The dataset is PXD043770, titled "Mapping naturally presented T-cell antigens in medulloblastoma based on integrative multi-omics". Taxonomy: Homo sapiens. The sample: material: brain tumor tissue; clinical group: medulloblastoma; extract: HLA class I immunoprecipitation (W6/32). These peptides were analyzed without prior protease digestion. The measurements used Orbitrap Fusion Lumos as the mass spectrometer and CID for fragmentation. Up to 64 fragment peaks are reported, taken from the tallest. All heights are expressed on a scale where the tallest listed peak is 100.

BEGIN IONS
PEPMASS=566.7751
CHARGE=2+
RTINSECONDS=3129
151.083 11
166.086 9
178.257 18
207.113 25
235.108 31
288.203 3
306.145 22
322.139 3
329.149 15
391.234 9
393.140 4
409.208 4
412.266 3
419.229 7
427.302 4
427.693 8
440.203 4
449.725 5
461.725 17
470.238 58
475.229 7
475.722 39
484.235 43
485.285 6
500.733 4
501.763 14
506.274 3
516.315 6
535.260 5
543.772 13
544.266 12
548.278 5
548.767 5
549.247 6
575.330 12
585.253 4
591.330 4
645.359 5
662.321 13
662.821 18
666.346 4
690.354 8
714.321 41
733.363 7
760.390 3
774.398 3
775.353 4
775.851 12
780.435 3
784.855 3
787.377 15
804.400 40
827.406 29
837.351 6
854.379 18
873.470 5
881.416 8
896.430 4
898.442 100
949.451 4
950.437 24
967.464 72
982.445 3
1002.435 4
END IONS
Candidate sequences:
1. YAAIRDNYF (high, 99%)
PTMs: none; Calculated monoisotopic mass: 1131.5349 Da; Mass error: +0.7 ppm; Explained intensity: 63%; Cleavages seen: 7 of 8; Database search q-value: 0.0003; Precursor neutral mass: 1131.536 Da; Residues whose order the peaks leave open: Y1-A2
Fragment ions: {"y1": 166.086, "a2": 207.113, "b2": 235.108, "b3": 306.145, "y2": 329.149, "a4": 391.234, "int(DNY)": 393.140, "int(AAIR)": 412.266, "b4": 419.229, "y7++": 449.725, "b8-H2O++": 475.229, "b8-NH3++": 475.722, "b8++": 484.235, "b5": 575.330, "b6": 690.354, "y5": 714.321, "b7-NH3": 787.377, "b7": 804.400, "y6": 827.406, "y7-NH3": 881.416, "y7": 898.442, "b8-H2O": 949.451, "b8-NH3": 950.437, "b8": 967.464}